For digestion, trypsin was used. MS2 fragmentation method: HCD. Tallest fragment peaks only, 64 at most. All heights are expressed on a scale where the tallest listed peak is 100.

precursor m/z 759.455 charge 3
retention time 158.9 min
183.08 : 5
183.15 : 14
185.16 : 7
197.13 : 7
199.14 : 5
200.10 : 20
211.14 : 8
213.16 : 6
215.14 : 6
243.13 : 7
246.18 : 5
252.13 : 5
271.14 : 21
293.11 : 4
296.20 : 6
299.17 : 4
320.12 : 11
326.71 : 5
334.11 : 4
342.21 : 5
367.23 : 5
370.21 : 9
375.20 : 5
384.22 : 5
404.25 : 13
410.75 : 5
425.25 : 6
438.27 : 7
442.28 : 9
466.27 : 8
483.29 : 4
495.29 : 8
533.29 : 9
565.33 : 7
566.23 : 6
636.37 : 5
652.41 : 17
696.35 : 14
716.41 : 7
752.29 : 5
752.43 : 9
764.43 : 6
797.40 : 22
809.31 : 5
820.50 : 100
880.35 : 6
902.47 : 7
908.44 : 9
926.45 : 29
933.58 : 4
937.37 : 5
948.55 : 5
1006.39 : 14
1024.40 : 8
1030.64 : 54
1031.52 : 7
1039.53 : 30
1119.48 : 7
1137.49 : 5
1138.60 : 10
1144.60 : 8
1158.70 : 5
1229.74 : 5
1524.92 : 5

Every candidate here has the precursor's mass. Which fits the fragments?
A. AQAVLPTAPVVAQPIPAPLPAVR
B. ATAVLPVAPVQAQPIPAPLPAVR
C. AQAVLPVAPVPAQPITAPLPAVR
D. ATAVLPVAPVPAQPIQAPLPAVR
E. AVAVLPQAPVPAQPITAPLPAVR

AQAVLPTAPVVAQPIPAPLPAVR, candidate A. Matched b and y ions per candidate: 16 for A, 9 for B, 7 for C, 4 for D and 3 for E.

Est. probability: 99%
Fragment ions: 442.28 y4, 652.41 y6, 326.71 y6^2, 820.50 y8, 410.75 y8^2, 933.58 y9, 1030.64 y10, 1158.70 y11, 1229.74 y12, 1524.92 y15, 200.10 b2, 271.14 b3, 370.21 b4, 483.29 b5, 752.43 b8, 948.55 b10, 425.25 y4-17, 183.08 b2-17, 466.27 b5-17, 342.21 a4, 183.15 int LP-28, 185.16 int VL-28, 197.13 int PV, 199.14 int VV, 211.14 int LP, 213.16 int VL, 296.20 int PVV, 299.17 int QAV, 367.23 int APVV, 495.29 int PVVAQ, 565.33 int PTAPVV